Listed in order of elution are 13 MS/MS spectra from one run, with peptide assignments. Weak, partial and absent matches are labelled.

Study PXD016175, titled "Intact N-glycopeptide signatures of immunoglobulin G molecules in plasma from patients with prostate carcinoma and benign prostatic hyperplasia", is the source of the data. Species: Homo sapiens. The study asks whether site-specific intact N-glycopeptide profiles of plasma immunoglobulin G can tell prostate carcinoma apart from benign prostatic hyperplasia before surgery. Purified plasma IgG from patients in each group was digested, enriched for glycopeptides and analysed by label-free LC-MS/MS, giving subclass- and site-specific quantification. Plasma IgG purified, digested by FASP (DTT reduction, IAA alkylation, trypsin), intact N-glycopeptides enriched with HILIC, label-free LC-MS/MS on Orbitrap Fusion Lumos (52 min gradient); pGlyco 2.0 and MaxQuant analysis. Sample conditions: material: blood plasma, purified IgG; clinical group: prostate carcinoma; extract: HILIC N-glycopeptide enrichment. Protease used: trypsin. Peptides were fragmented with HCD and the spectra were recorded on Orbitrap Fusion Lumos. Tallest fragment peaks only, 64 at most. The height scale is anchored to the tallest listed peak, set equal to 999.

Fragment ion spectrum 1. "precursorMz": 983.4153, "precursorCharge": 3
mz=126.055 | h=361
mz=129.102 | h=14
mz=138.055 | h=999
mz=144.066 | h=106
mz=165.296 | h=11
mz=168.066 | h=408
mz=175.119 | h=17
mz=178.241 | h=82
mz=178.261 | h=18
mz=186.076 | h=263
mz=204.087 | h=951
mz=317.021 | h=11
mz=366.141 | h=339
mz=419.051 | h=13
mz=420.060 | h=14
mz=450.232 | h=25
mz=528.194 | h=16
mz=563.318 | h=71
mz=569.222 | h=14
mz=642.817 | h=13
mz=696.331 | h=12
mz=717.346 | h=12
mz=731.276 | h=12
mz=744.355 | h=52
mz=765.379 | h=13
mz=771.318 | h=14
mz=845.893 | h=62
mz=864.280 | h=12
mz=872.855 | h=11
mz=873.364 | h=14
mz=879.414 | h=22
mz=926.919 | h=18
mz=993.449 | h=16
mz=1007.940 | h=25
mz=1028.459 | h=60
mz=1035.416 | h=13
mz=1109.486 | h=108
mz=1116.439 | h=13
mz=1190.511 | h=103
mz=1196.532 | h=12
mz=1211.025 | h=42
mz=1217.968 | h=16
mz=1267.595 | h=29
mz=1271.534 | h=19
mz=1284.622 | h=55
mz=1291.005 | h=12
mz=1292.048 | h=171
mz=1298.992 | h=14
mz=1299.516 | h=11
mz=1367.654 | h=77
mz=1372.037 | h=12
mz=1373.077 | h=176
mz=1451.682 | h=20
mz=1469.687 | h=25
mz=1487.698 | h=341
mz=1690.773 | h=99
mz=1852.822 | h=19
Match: YKN(HexNAc5Hex4)NSDISSTR [90%]
Intensity explained: 72%
Source protein: Immunoglobulin heavy constant mu (IGHM, P01871)
Organism: Homo sapiens
What each peak is: 138.055: HexNAc fragment, 204.087: HexNAc, 168.066: HexNAc-2H2O, 1487.698: Y1, 366.141: HexHexNAc, 186.076: HexNAc-H2O, 144.066: HexNAc fragment, 1690.773: Y2, 563.318: y5, 845.893: Y2 2+, 1284.622: Y0, 744.355: Y1 2+, 450.232: y4, 1007.940: Y4 2+, 879.414: y8, 1852.822: Y3, 926.919: Y3 2+, 175.119: y1, 528.194: Hex2HexNAc, 993.449: y9, 642.817: Y0 2+, 765.379: y7

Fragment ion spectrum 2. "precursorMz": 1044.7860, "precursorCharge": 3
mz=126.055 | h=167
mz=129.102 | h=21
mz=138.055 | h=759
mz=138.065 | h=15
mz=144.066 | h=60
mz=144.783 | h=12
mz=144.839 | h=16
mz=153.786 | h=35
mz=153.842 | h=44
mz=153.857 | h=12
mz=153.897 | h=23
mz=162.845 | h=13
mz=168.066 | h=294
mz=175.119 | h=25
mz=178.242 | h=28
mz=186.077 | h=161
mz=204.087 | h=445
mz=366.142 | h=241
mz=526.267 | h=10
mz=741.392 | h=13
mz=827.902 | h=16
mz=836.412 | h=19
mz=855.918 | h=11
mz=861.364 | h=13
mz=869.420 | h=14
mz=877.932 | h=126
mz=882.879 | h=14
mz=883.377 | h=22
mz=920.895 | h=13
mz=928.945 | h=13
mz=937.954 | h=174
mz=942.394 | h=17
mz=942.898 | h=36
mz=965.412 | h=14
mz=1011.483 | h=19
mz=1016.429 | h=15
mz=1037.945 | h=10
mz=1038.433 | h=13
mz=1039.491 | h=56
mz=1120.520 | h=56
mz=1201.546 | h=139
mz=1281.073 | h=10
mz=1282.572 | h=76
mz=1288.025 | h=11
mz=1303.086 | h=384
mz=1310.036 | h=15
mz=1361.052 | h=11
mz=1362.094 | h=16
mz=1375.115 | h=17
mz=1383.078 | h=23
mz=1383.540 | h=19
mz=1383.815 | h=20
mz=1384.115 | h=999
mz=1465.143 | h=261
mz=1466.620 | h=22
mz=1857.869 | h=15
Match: TKPREEQYN(HexNAc4Hex4)STYR [90%]
Intensity explained: 50%
What each peak is: 138.055: HexNAc fragment, 204.087: HexNAc, 168.066: HexNAc-2H2O, 366.142: HexHexNAc, 937.954: Y1 2+, 186.077: HexNAc-H2O, 1201.546: Y4 2+, 1282.572: Y5 2+, 144.066: HexNAc fragment, 1120.520: Y3 2+, 1039.491: Y2 2+, 175.119: y1, 836.412: Y0 2+, 741.392: b6, 526.267: y4

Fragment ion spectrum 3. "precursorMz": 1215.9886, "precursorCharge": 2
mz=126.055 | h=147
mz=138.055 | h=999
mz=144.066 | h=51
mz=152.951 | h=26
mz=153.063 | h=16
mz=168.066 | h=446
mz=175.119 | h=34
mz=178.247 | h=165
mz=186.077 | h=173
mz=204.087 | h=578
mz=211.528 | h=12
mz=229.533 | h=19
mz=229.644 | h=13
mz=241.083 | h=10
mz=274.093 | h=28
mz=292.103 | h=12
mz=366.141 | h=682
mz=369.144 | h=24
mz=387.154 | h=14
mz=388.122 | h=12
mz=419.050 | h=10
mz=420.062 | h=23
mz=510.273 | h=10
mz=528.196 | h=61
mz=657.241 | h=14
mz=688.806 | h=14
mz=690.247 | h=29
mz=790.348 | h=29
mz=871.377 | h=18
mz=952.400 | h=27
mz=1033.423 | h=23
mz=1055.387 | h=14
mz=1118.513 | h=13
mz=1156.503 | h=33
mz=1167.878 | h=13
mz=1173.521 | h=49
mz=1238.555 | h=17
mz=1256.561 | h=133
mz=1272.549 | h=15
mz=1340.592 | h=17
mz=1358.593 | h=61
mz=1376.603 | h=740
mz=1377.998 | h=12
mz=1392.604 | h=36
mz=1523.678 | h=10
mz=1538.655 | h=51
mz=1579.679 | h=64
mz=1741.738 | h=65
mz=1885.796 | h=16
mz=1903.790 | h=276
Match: EEQYNSTFR carrying about 1257 Da of N-glycan of unsettled composition [90%]
What each peak is: 138.055: HexNAc fragment, 1376.603: Y1, 366.141: HexHexNAc, 204.087: HexNAc, 168.066: HexNAc-2H2O, 1903.790: Y4, 186.077: HexNAc-H2O, 1741.738: Y3, 1579.679: Y2, 528.196: Hex2HexNAc, 144.066: HexNAc fragment, 1173.521: Y0, 175.119: y1, 790.348: Y2 2+, 952.400: Y4 2+, 369.144: b3-H2O, 1033.423: Y5 2+, 871.377: Y3 2+, 387.154: b3, 688.806: Y1 2+, 510.273: y4, 241.083: b2-H2O

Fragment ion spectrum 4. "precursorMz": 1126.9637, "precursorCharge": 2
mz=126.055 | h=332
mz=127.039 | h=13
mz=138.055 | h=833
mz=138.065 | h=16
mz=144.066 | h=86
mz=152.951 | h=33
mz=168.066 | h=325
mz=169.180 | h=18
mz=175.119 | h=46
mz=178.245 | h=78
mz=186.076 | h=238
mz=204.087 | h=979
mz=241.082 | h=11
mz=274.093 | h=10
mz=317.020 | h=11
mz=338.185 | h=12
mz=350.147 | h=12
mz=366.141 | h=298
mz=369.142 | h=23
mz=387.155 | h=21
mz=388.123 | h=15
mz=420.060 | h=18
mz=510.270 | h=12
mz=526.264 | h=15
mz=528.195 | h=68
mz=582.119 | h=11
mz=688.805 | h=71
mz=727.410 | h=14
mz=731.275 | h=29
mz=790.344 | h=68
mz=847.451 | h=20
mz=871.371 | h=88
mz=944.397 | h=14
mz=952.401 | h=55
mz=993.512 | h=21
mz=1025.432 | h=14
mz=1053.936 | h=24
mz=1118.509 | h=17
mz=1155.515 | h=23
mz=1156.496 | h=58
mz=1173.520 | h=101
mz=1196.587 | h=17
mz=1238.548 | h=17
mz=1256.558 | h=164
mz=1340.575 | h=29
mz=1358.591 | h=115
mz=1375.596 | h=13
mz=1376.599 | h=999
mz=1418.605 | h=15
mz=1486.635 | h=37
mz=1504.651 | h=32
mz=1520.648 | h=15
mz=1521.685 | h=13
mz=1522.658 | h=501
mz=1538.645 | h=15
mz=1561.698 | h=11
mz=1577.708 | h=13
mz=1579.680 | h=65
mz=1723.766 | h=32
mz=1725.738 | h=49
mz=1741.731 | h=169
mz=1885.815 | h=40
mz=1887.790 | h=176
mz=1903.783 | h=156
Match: EEQFN(HexNAc3Hex3)STFR [90%]
Intensity explained: 47%
Source protein: Immunoglobulin heavy constant gamma 2 (IGHG2, P01859)
Organism: Homo sapiens
What each peak is: 204.087: HexNAc, 138.055: HexNAc fragment, 168.066: HexNAc-2H2O, 366.141: HexHexNAc, 186.076: HexNAc-H2O, 1887.790: Y4, 144.066: HexNAc fragment, 528.195: Hex2HexNAc, 1725.738: Y3, 175.119: y1, 369.142: b3-H2O, 387.155: b3, 944.397: Y4 2+, 1025.432: Y5 2+, 510.270: y4, 241.082: b2-H2O

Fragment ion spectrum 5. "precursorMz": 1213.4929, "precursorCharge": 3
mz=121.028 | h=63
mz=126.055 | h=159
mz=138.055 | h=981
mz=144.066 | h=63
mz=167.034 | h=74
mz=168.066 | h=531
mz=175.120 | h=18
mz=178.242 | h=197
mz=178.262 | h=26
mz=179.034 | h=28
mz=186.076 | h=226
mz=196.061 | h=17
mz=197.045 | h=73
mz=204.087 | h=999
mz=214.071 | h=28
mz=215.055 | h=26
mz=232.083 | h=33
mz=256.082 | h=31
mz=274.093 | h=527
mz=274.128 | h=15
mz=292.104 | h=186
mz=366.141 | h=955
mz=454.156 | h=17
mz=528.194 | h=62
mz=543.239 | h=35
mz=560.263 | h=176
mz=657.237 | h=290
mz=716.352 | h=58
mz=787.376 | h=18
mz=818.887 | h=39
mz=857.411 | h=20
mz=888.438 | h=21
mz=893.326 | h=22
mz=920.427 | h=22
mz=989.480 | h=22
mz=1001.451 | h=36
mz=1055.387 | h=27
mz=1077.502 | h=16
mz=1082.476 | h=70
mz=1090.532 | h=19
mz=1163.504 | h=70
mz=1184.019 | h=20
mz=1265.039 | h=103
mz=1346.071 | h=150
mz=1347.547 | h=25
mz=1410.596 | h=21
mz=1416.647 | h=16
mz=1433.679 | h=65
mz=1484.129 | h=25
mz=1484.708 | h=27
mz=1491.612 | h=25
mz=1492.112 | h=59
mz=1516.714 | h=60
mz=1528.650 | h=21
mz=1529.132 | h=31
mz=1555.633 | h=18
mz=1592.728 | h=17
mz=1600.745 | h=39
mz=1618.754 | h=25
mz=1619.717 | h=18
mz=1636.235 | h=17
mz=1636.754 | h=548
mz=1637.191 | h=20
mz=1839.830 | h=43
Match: GTAN(HexNAc4Hex5NeuAc2)TTTAGVPC(cam)QR [90%]
Intensity explained: 79%
Source protein: Hepatocyte growth factor-like protein (MST1, P26927)
Organism: Homo sapiens
What each peak is: 204.087: HexNAc, 138.055: HexNAc fragment, 366.141: HexHexNAc, 1636.754: Y1, 168.066: HexNAc-2H2O, 274.093: NeuAc-H2O, 657.237: HexHexNAcNeuAc, 186.076: HexNAc-H2O, 292.104: NeuAc, 560.263: y4, 1082.476: Y4 2+, 1163.504: Y5 2+, 1433.679: Y0, 144.066: HexNAc fragment, 528.194: Hex2HexNAc, 716.352: y6, 1839.830: Y2, 818.887: Y1 2+, 1001.451: Y3 2+, 543.239: y4-NH3, 989.480: y9, 920.427: Y2 2+, 888.438: y8, 857.411: b10-NH3, 1090.532: y10, 787.376: y7, 175.120: y1

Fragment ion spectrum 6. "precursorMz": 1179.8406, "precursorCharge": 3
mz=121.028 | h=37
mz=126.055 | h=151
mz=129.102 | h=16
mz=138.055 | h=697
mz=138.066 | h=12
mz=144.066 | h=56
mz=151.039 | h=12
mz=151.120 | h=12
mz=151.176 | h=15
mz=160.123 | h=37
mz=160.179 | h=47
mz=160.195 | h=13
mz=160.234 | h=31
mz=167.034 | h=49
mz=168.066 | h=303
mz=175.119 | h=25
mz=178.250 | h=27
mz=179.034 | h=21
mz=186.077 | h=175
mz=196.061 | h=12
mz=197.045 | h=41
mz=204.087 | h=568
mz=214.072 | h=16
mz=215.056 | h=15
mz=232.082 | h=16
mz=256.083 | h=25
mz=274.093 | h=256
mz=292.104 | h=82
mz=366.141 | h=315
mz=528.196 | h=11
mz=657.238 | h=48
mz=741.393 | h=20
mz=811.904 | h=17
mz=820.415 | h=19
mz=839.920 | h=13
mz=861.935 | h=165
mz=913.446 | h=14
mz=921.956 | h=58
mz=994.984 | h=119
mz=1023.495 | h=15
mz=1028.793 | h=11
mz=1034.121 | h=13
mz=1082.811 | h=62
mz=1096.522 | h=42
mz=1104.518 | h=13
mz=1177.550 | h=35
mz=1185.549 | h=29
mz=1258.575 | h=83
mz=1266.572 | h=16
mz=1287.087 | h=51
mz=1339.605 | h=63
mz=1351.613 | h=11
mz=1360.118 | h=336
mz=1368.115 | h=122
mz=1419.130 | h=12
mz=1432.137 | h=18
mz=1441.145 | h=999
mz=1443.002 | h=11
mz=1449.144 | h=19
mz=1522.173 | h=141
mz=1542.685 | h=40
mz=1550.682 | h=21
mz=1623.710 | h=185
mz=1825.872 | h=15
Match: unknown

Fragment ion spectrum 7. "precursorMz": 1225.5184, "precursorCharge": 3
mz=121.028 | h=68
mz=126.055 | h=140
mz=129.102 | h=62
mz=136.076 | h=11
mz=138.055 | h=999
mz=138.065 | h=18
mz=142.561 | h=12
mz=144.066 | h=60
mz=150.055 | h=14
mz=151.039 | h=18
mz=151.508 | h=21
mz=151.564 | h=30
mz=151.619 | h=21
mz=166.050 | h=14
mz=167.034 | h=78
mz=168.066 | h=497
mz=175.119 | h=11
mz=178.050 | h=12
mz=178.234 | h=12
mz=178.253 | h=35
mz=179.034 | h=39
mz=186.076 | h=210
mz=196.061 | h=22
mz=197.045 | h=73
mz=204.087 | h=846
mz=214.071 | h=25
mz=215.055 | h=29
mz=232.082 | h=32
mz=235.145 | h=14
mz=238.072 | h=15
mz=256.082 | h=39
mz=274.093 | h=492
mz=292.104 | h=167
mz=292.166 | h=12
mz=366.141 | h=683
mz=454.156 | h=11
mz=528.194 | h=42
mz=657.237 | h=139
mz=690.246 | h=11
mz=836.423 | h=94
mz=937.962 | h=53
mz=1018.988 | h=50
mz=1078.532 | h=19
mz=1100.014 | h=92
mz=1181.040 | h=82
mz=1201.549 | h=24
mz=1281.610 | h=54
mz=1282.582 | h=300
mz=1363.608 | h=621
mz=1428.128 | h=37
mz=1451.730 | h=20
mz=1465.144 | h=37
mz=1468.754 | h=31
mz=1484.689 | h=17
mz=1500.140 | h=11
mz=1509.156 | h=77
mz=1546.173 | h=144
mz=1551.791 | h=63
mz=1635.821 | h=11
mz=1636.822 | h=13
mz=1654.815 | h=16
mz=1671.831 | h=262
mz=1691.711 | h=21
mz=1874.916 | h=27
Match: no confident match

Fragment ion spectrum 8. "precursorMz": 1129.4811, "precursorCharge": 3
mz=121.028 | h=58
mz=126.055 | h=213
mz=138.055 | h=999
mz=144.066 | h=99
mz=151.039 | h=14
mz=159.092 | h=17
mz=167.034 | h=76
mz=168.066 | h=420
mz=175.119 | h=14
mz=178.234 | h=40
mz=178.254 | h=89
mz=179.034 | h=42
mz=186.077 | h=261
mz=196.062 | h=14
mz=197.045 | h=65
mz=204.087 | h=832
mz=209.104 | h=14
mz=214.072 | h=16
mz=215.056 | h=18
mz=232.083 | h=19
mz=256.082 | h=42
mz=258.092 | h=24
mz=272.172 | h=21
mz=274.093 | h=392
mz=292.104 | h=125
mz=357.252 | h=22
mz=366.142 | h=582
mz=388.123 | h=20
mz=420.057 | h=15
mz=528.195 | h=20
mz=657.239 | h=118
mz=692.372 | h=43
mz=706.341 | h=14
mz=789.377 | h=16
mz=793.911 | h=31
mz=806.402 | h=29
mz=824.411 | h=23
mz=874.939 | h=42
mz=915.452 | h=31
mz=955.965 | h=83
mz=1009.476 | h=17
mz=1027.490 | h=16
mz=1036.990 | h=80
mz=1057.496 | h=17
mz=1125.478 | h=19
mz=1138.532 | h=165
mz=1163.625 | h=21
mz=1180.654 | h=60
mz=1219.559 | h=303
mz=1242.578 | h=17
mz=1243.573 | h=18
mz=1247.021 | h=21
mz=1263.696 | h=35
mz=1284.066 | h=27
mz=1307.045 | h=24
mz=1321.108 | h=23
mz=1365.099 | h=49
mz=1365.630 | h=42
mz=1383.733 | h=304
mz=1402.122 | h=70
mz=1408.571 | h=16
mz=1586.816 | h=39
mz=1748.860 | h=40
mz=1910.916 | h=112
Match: HAN(HexNAc4Hex5NeuAc2)WTLTPLK selected as M+1 [90%]
Intensity explained: 73%
Source protein: Serum paraoxonase/arylesterase 1 (PON1, P27169)
Organism: Homo sapiens
What each peak is: 138.055: HexNAc fragment, 204.087: HexNAc, 366.142: HexHexNAc, 168.066: HexNAc-2H2O, 274.093: NeuAc-H2O, 1383.733: Y1, 186.077: HexNAc-H2O, 292.104: NeuAc, 657.239: HexHexNAcNeuAc, 1910.916: Y4, 144.066: HexNAc fragment, 955.965: Y4 2+, 1036.990: Y5 2+, 1180.654: Y0, 692.372: Y1 2+, 874.939: Y3 2+, 1748.860: Y3, 1586.816: Y2, 793.911: Y2 2+, 806.402: b7-H2O, 824.411: b7, 357.252: y3, 528.195: Hex2HexNAc, 159.092: Imm-W, 706.341: b6-NH3, 209.104: b2

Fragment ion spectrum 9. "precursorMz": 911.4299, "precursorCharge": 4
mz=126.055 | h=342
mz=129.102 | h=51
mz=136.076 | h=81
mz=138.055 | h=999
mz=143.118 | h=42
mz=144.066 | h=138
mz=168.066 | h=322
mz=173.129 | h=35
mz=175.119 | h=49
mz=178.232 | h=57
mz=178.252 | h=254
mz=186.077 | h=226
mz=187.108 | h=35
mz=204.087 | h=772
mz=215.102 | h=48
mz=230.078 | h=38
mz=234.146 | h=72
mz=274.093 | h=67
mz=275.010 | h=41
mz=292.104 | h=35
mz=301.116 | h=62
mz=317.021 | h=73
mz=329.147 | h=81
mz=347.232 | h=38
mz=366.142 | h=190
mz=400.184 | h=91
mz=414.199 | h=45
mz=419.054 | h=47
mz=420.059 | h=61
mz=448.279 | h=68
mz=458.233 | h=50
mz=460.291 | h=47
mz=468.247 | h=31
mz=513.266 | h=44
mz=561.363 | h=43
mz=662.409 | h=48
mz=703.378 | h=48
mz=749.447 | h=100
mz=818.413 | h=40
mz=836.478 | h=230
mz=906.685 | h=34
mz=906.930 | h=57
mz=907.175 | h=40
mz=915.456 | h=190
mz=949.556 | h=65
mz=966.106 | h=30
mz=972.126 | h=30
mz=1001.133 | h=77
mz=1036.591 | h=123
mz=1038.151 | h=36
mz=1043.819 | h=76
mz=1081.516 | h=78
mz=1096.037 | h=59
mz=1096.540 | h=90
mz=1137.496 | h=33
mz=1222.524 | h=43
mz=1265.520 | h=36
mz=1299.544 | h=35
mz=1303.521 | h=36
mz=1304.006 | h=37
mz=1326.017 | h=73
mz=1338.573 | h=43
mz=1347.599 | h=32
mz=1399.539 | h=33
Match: KGLYIFNLTSLTK carrying about 2143 Da of N-glycan of unsettled composition, taking the precursor as the M+2 isotope peak [90%]
What each peak is: 138.055: HexNAc fragment, 204.087: HexNAc, 168.066: HexNAc-2H2O, 836.478: b7, 186.077: HexNAc-H2O, 366.142: HexHexNAc, 144.066: HexNAc fragment, 1036.591: y9, 749.447: Y0 2+, 136.076: Imm-Y, 448.279: y4, 949.556: b8, 129.102: y1-H2O, 662.409: y6, 513.266: Y2+Fuc 4+

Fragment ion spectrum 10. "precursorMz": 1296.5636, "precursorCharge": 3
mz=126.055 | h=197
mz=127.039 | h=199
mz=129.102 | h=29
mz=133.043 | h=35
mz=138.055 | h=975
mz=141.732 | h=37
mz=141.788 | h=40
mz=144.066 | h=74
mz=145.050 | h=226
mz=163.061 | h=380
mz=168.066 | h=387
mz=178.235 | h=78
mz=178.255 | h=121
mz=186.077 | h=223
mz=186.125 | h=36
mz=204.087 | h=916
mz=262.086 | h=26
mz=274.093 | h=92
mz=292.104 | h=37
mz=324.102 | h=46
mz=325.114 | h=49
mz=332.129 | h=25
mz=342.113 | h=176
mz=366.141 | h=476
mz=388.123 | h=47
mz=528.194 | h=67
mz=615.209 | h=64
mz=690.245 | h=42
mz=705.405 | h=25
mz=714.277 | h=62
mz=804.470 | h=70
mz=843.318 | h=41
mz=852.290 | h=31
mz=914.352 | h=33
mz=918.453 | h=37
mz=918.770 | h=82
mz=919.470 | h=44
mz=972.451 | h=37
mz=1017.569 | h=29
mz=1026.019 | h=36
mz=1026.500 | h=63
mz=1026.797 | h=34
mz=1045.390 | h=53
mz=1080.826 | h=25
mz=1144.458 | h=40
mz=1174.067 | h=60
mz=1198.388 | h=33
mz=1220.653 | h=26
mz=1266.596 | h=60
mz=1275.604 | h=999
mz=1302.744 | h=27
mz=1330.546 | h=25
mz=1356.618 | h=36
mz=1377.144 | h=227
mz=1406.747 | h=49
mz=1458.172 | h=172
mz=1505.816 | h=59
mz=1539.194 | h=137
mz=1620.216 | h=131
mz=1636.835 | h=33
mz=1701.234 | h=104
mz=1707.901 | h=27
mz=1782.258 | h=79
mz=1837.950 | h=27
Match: LAGKPTHVNVSVVMAEVDGTC(cam)Y, glycosylated (about 1541 Da of glycan, composition uncertain) [90%]
What each peak is: 1275.604: Y1 2+, 138.055: HexNAc fragment, 204.087: HexNAc, 366.141: HexHexNAc, 168.066: HexNAc-2H2O, 1377.144: Y2 2+, 186.077: HexNAc-H2O, 342.113: y2, 1458.172: Y3 2+, 1539.194: Y4 2+, 1620.216: Y5 2+, 144.066: HexNAc fragment, 804.470: b8, 528.194: Hex2HexNAc, 615.209: y5, 714.277: y6, 1174.067: Y0 2+, 1045.390: y9, 324.102: y2-H2O, 843.318: y7, 1144.458: y10, 918.453: Y2 3+, 972.451: Y3 3+, 186.125: int(GK), 133.043: Imm-C(cam), 914.352: y8, 1017.569: b10, 1302.744: b13, 262.086: int(TC(cam)), 332.129: int(MAE), 1330.546: y12, 705.405: b7

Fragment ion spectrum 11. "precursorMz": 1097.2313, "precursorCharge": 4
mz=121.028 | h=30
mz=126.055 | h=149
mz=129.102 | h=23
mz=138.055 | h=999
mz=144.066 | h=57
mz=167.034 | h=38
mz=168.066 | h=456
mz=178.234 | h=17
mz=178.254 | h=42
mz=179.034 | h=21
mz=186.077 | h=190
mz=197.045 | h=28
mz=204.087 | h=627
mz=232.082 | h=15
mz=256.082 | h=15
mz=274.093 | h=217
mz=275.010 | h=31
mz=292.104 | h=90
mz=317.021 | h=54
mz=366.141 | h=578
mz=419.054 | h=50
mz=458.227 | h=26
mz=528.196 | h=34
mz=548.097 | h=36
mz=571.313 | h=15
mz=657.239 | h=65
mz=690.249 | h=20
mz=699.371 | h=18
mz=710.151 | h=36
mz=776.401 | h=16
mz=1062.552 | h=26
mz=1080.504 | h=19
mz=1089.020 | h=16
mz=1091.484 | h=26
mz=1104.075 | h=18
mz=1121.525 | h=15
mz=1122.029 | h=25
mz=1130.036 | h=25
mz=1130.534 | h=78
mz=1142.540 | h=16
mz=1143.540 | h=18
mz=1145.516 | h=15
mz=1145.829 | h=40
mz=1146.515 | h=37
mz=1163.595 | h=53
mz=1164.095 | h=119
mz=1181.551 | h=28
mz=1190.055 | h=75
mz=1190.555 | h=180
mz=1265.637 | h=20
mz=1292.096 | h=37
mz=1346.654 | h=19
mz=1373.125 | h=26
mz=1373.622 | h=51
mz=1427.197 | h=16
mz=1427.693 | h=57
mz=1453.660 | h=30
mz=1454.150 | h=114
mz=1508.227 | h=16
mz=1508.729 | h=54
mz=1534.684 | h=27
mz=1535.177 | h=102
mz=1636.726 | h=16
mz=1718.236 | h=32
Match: VDKDLQSLEDILHQVENK, glycosylated (about 2263 Da of glycan, composition uncertain) [90%]
What each peak is: 138.055: HexNAc fragment, 204.087: HexNAc, 366.141: HexHexNAc, 168.066: HexNAc-2H2O, 274.093: NeuAc-H2O, 186.077: HexNAc-H2O, 1164.095: Y1 2+ 13C, 292.104: NeuAc, 657.239: HexHexNAcNeuAc, 144.066: HexNAc fragment, 1508.729: Y5 2+ 13C, 1163.595: Y1 2+, 528.196: Hex2HexNAc, 458.227: b4, 129.102: y1-H2O, 1143.540: b10, 699.371: b6, 1427.197: Y4 2+, 1508.227: Y5 2+, 571.313: b5

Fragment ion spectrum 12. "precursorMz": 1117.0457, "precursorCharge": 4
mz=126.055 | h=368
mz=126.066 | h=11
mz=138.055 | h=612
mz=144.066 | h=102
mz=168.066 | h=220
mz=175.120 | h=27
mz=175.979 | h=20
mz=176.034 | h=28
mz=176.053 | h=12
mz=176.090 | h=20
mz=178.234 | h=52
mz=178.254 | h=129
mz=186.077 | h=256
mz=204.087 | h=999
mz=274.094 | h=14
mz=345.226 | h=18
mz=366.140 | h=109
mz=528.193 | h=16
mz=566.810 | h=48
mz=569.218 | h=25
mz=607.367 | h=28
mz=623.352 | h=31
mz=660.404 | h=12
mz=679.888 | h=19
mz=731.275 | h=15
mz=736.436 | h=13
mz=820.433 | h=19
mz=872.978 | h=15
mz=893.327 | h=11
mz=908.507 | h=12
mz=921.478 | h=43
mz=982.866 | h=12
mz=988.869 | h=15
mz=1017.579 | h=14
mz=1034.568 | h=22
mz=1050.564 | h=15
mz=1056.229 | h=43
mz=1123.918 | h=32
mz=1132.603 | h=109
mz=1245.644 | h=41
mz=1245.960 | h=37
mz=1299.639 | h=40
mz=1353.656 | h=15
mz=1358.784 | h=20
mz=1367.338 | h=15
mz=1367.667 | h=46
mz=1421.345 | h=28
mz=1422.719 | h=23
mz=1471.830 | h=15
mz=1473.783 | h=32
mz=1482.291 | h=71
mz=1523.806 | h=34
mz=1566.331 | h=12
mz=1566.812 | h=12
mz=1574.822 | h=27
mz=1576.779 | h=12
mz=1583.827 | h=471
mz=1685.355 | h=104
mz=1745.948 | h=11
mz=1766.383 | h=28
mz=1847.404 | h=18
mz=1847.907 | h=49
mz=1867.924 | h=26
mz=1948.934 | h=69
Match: LSLHRPALEDLLLGSEAN(HexNAc5Hex3)LTC(cam)TLTGLR [90%]
Intensity explained: 74%
What each peak is: 204.087: HexNAc, 138.055: HexNAc fragment, 1583.827: Y1 2+, 186.077: HexNAc-H2O, 168.066: HexNAc-2H2O, 366.140: HexHexNAc, 1132.603: b10, 1685.355: Y2 2+, 144.066: HexNAc fragment, 1482.291: Y0 2+, 1847.907: Y4 2+ 13C, 566.810: b10 2+, 1056.229: Y1 3+, 921.478: y8, 1123.918: Y2 3+, 623.352: b11 2+, 607.367: b5, 1766.383: Y3 2+, 175.120: y1, 1034.568: y9, 1358.784: b12, 679.888: b12 2+, 820.433: y7, 345.226: y3, 1847.404: Y4 2+, 528.193: Hex2HexNAc, 872.978: b16 2+, 1017.579: b9, 736.436: b13 2+, 908.507: b17 2+, 660.404: y6

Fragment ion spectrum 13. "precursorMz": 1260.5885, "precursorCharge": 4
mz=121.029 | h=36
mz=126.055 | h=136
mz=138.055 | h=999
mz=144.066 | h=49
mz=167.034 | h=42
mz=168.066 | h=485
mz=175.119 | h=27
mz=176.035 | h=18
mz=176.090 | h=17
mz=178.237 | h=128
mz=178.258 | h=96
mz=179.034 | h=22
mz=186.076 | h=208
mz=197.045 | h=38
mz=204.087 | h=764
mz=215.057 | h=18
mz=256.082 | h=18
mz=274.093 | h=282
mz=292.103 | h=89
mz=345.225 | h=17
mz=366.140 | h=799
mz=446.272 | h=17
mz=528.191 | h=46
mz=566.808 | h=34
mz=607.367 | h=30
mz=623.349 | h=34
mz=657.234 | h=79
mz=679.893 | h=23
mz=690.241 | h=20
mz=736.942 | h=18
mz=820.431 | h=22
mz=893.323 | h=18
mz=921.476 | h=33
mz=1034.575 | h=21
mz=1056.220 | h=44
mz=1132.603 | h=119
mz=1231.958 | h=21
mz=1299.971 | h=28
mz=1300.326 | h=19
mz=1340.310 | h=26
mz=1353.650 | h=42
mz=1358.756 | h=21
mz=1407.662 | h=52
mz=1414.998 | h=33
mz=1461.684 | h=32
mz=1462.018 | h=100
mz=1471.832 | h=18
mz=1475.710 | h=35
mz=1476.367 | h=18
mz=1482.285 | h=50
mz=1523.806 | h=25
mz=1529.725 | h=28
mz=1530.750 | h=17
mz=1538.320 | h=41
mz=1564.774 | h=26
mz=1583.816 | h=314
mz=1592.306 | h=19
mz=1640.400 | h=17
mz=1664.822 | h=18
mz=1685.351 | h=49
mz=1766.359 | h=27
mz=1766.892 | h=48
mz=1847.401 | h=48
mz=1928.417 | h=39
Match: LSLHRPALEDLLLGSEAN(HexNAc4Hex6NeuAc1)LTC(cam)TLTGLR [90%]
Intensity explained: 79%
What each peak is: 138.055: HexNAc fragment, 366.140: HexHexNAc, 204.087: HexNAc, 168.066: HexNAc-2H2O, 1583.816: Y1 2+, 274.093: NeuAc-H2O, 186.076: HexNAc-H2O, 1132.603: b10, 292.103: NeuAc, 657.234: HexHexNAcNeuAc, 1482.285: Y0 2+, 144.066: HexNAc fragment, 1685.351: Y2 2+, 1847.401: Y4 2+, 528.191: Hex2HexNAc, 1056.220: Y1 3+, 1475.710: y14-NH3, 623.349: b11 2+, 566.808: b10 2+, 921.476: y8, 607.367: b5, 175.119: y1, 679.893: b12 2+, 820.431: y7, 1231.958: Y4 3+, 1034.575: y9, 1358.756: b12, 345.225: y3, 446.272: y4